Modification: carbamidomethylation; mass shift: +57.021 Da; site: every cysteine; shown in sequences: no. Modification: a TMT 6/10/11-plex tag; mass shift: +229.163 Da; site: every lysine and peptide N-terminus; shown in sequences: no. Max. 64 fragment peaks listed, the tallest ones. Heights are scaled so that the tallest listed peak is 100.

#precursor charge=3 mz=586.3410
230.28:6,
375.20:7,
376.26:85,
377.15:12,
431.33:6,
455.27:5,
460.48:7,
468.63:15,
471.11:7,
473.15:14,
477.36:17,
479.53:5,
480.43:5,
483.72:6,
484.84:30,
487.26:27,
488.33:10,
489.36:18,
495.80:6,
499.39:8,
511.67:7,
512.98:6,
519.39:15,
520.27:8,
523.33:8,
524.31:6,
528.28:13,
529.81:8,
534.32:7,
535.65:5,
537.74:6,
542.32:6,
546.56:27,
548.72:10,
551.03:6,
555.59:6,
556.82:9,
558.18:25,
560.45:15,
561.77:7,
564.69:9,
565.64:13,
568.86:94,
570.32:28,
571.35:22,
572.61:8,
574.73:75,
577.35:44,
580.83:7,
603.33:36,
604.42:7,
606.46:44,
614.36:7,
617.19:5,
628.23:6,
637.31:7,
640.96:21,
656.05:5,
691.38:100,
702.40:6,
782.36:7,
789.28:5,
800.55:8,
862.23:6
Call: NINPNWSVNIK, 0.90
Monoisotopic mass: 1756.0037 Da | Mass error: -1.5 ppm | Bond coverage: 6 of 10 | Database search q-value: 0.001 | Protein: Serine/threonine-protein kinase DCLK2 (DCLK2, Q8N568) | Neutral mass: 1756.001 Da
What each peak is:
y(1) 376.26
y(2) 489.36
y(3) 603.33
y(4) 702.40
b(5) 782.36
b(6)++ 484.84
b(7)++ 528.28
b(10)++ 691.38
b(7)-H2O++ 519.39
b(8)-H2O++ 568.86
y(1) 13C 377.15
y(3) 13C 604.42

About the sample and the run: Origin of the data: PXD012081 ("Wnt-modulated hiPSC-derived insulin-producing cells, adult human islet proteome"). Species sampled: Homo sapiens. The digestion used trypsin. The instrument was Orbitrap Fusion, and the fragmentation method was CID. Fragment m/z values are accurate only to about 0.5.